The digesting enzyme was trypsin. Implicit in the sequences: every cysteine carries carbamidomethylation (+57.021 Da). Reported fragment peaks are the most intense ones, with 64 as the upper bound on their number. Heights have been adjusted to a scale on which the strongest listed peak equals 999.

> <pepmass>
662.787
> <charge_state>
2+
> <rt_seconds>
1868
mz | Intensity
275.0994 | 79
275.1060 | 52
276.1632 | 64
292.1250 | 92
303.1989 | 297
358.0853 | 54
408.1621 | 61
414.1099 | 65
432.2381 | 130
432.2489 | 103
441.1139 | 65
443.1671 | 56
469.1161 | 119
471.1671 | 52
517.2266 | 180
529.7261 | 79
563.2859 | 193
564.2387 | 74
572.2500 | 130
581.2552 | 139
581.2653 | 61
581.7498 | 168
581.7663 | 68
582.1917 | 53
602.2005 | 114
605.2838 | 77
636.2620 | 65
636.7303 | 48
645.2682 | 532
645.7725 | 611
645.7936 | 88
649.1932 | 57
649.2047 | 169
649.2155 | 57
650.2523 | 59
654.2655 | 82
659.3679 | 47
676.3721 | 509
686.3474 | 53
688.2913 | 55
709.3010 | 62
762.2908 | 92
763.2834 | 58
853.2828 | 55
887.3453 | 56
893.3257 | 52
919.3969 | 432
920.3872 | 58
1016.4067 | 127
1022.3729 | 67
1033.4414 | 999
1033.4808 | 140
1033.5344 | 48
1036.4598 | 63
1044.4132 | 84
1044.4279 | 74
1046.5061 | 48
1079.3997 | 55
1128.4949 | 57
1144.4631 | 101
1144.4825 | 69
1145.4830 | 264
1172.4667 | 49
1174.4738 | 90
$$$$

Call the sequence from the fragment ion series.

The precursor sits at m/z 662.787 with charge 2+, so the neutral mass is 1323.559 Da.

Series: y; read from: C-terminus; start: water plus a proton (19.018):
y ion 303.1989: +284.1811 = tentatively K + R, order unknown
y ion 432.2489: +129.0500 = E
y ion 563.2859: +131.0370 = M
y ion 676.3721: +113.0862 = L/I
y ion 919.3969: +243.0248 = Y(+79.97)
y ion 1033.4414: +114.0445 = N
Taking the last y ion from MH+ leaves 291.13 = tentatively Q + Y, order unknown

For the b series, read from the N-terminus and start from a proton (1.007):
b2 292.1250: +291.1177 = tentatively Q + Y, order unknown
b ion 649.2047: +357.0797 = a gap (residues unknown)
b ion 762.2908: +113.0861 = L/I
b ion 893.3257: +131.0349 = M
b ion 1022.3729: +129.0472 = E
b ion 1079.3997: +57.0268 = G
From the last b ion to the whole peptide (MH+, less water): 227.16 = tentatively A + R, or K + V, order unknown

From these steps alone: <gap 291.1177>NY(+79.97)LMEG<gap 227.16>. L is written for L/I.

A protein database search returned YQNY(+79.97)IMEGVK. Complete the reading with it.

YQ weighs 291.122, for the gap of 291.1177.
VK weighs 227.163, for the gap of 227.16.
Whole peptide: calculated 1323.557 Da, measured 1323.559.

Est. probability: 0.99
Annotated peaks:
* 275.0994 = b_2-NH3
* 292.1250 = b_2
* 303.1989 = y_3
* 432.2489 = y_4
* 471.1671 = int(NY(+79.97)I)
* 517.2266 = y_8 2+
* 563.2859 = y_5
* 572.2500 = y_9-H2O 2+
* 581.2552 = y_9 2+
* 649.2047 = b_4
* 654.2655 = parent-NH3 2+
* 676.3721 = y_6
* 762.2908 = b_5
* 893.3257 = b_6
* 919.3969 = y_7
* 1016.4067 = y_8-NH3
* 1022.3729 = b_7
* 1033.4414 = y_8
* 1079.3997 = b_8
* 1144.4825 = y_9-NH3